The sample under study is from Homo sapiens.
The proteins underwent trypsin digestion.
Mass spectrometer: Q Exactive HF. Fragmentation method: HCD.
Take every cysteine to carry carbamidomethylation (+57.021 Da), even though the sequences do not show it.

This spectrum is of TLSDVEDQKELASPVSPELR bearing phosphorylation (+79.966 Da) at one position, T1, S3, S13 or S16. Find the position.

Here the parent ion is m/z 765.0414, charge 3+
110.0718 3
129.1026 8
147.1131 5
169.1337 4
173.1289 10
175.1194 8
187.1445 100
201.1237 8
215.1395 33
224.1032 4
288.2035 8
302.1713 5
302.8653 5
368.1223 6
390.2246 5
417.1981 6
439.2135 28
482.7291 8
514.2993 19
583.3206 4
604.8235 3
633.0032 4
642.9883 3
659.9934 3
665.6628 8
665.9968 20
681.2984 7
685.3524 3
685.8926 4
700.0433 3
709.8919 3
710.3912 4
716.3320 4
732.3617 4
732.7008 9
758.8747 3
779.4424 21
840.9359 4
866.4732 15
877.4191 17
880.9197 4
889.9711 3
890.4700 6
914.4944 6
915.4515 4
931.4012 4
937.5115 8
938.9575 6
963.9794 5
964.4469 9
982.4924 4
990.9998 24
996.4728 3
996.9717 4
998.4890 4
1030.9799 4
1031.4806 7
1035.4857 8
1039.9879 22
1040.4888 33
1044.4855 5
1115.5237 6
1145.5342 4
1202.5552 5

The location is S16: TLSDVEDQKELASPVS[+79.9663]PELR. Localization to S16 is in line with y_7(2+) at 439.2135, y_5 at 681.2984 and y_7 at 877.4191; localization to S13 is not. A fit to y_7(2+) at 439.2135, y_7 at 877.4191 and y_8 at 964.4469 is obtained with S16 and not with S3. Putting the modification on S16 matches b_2 at 215.1395, y_7(2+) at 439.2135 and y_18(2+) at 1039.9879; putting it on T1 does not.

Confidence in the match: firm, 99%
Labelled peaks: a_2 = 187.1445; y_18(2+) iso1 = 1040.4888; b_2 = 215.1395; y_7(2+) = 439.2135; y_18-98(2+) = 990.9998; y_18(2+) = 1039.9879; y_7-98 = 779.4424; y_4 = 514.2993; y_7 = 877.4191; y_8-98 = 866.4732; internal LS-28 = 173.1289; y_8 = 964.4469; y_9-98 = 937.5115; y_1 = 175.1194; internal LS = 201.1237; y_8(2+) = 482.7291; y_9 = 1035.4857; y_2 = 288.2035; y_18-17(2+) = 1031.4806; y_5 = 681.2984; y_16(2+) = 938.9575; b_4 = 417.1981; y_16-98(2+) iso1 = 890.4700; b_3 = 302.1713; y_7-98(2+) = 390.2246; y_18-18(2+) = 1030.9799; y_5-98 = 583.3206; y_17(2+) iso1 = 996.9717; b_10 = 1145.5342; b_9-18 = 998.4890; y_16-98(2+) = 889.9711; y_17(2+) = 996.4728; y_13-17(2+) = 758.8747